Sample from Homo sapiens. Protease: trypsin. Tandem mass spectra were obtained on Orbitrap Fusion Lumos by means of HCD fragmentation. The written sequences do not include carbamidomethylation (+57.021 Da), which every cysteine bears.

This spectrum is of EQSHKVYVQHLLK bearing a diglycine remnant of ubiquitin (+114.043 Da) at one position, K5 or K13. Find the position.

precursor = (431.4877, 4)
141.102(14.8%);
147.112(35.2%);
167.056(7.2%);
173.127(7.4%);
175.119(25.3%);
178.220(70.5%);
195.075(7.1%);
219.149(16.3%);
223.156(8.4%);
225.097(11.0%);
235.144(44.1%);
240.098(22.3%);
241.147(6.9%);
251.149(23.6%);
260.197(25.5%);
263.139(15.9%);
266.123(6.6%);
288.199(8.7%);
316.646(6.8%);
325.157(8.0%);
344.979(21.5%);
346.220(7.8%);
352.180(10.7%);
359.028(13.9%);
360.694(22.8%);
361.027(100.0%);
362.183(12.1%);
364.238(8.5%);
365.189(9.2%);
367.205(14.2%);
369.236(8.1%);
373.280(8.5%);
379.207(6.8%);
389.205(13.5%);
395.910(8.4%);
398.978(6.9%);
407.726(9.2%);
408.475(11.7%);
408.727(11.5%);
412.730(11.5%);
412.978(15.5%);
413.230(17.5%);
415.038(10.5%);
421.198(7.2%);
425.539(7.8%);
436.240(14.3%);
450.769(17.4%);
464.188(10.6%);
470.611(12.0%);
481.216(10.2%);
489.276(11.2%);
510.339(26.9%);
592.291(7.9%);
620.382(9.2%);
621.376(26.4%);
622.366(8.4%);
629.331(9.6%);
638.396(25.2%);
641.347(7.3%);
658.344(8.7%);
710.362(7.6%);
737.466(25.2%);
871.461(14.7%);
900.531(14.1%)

When tested against y1 at 147.112, y2 at 260.197 and y4 at 510.339, the placement at K5 holds and the placement at K13 does not. Result: site K5, EQSHK(gg)VYVQHLLK.

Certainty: very high
Fragment matches: 147.112 [y1]; 510.339 [y4]; 621.376 [y9^2]; 260.197 [y2]; 638.396 [y5]; 737.466 [y6]; 240.098 [b2-H2O]; 450.769 [y7^2]; 900.531 [y7]; 489.276 [y11^3]; 464.188 [b4-H2O]; 373.280 [y3]; 369.236 [y6^2]; 379.207 [internal-QHL]